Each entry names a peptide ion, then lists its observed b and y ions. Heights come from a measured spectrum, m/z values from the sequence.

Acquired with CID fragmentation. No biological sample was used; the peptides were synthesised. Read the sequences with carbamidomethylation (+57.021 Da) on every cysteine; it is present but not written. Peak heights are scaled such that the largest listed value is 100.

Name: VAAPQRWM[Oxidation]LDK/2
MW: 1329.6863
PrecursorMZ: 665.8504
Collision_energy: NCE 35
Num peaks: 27
242.150 5 b3
262.140 12 y2
312.185 1 b6(2+)
339.203 1 b4
354.673 1 y5(2+)
375.224 12 y3
405.224 1 b7(2+)
467.261 2 b5
478.742 4 b8(2+)
496.753 2 y7(2+)
522.259 7 y4
535.284 3 b9(2+)
545.279 100 y8(2+)
580.798 85 y9(2+)
592.798 9 b10(2+)
616.316 29 y10(2+)
623.362 12 b6
708.339 7 y5
809.442 9 b7
864.440 6 y6
956.477 19 b8
992.498 2 y7
1069.561 22 b9
1089.551 28 y8
1160.588 6 y9
1184.588 44 b10
1231.625 1 y10

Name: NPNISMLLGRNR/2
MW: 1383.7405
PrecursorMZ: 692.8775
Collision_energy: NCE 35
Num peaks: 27
212.103 35 b2
289.162 17 y2
326.146 26 b3
364.730 3 y6(2+)
430.250 4 y7(2+)
439.230 26 b4
445.263 6 y3
473.766 17 y8(2+)
502.284 28 y4
526.262 16 b5
530.308 33 y9(2+)
548.800 4 b10(2+)
587.330 79 y10(2+)
605.822 14 b11(2+)
615.369 28 y5
635.856 100 y11(2+)
657.302 32 b6
728.453 20 y6
770.387 20 b7
859.493 25 y7
883.471 15 b8
940.492 4 b9
946.525 46 y8
1059.609 16 y9
1096.593 30 b10
1173.652 6 y10
1210.636 42 b11

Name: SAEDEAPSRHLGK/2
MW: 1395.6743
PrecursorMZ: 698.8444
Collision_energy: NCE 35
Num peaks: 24
204.134 2 y2
288.119 4 b3
317.218 12 y3
349.209 2 y6(2+)
403.146 11 b4
433.254 5 y8(2+)
454.277 13 y4
497.775 27 y9(2+)
532.189 17 b5
540.739 16 b10(2+)
597.281 23 b11(2+)
603.226 21 b6
619.810 17 y11(2+)
625.792 45 b12(2+)
655.328 9 y12(2+)
787.310 1 b8
794.463 100 y7
865.500 43 y8
943.412 9 b9
994.543 12 y9
1080.470 28 b10
1109.570 11 y10
1193.555 14 b11
1250.576 3 b12